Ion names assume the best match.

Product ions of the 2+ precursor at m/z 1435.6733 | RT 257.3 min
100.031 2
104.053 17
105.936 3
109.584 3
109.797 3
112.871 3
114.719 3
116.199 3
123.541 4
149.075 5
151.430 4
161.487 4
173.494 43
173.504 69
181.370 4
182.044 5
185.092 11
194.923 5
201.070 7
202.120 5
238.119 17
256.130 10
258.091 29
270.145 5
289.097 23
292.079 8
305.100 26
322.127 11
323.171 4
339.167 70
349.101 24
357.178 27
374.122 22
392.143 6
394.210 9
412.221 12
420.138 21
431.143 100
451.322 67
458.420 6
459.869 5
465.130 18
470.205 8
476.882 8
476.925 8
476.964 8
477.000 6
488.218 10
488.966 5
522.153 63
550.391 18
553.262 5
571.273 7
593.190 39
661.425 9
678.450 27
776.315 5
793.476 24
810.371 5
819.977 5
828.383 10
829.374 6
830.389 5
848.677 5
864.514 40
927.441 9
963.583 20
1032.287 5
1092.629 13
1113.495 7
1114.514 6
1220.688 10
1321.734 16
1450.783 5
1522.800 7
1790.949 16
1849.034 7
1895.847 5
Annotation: 104.053 [immonium M], 238.119 [int. APS-H2O], 256.130 [int. APS], 270.145 [int. PAT], 289.097 [int. C[Carbamidomethyl]GA], 305.100 [b2], 339.167 [int. QEV-H2O], 349.101 [int. MC[Carbamidomethyl]G], 357.178 [int. QEV], 420.138 [int. MC[Carbamidomethyl]GA], 451.322 [y1], 465.130 [b3], 488.218 [int. PSATM], 522.153 [b4], 550.391 [y2], 571.273 [int. PATAET], 593.190 [b5], 661.425 [y3-NH3], 678.450 [y3], 793.476 [y4], 864.514 [y5], 963.583 [y6], 1092.629 [y7], 1220.688 [y8], 1321.734 [y9], 1450.783 [y10], 1790.949 [y14]
Possible peptides: {"[Acetyl]-MMC[Carbamidomethyl]GAPSATMPATAETQEVADQVK[TMTpro]": 0.99}
Mods: acetylation on the N-terminus, carbamidomethylation on C3 and a TMTpro tag on K24
Molecular formula: C112[13C]7H197N29[15N]2O42S4
Monoisotopic mass: 2869.3291 Da
Matched intensity: 55%
Bonds covered: 15 of 23
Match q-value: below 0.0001
Precursor neutral mass: 2869.332 Da

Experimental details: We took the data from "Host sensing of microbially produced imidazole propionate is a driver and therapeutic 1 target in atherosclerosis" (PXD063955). Sample species: Mus musculus. The proteins had been digested by trypsin. Acquired on Orbitrap Fusion with HCD.